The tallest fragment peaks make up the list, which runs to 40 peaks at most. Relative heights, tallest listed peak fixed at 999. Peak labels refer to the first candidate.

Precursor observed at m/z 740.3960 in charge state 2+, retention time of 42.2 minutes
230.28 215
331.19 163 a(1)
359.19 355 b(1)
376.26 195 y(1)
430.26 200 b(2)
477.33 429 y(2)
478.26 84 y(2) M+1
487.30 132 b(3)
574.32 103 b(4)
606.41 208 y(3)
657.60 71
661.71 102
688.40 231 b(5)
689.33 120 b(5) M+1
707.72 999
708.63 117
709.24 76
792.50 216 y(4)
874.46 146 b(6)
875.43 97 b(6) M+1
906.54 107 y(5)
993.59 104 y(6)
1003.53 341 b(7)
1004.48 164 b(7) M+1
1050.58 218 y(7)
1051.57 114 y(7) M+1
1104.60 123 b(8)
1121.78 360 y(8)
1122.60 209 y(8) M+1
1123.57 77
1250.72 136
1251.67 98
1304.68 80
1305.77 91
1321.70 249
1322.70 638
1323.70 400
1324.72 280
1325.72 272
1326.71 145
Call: [TMT6plex]-EAGSNWETK[TMT6plex]
How sure: near certain, 99%
Modified residues: a TMT 6/10/11-plex tag on the N-terminus and a TMT 6/10/11-plex tag on K9
Formula: C59[13C]8H104N14[15N]2O21
Calculated monoisotopic mass: 1478.7771 Da
Share of listed intensity explained: 52%
Precursor neutral mass: 1478.777 Da

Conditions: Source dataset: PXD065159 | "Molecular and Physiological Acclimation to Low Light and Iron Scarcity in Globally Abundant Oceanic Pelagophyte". Taxon: Pelagomonas calceolata. Experimental condition: strain: CCMP1756; material: cells; medium: Aquil synthetic seawater; mixed conditions: iron replete, deplete and resupply at high and low light, day and night, plus pooled reference; fraction: 4. Enzymatic digestion was performed using trypsin. Instrument = LTQ Orbitrap Velos; fragmentation = CID. The fragment scans are low resolution (about ±0.5 m/z).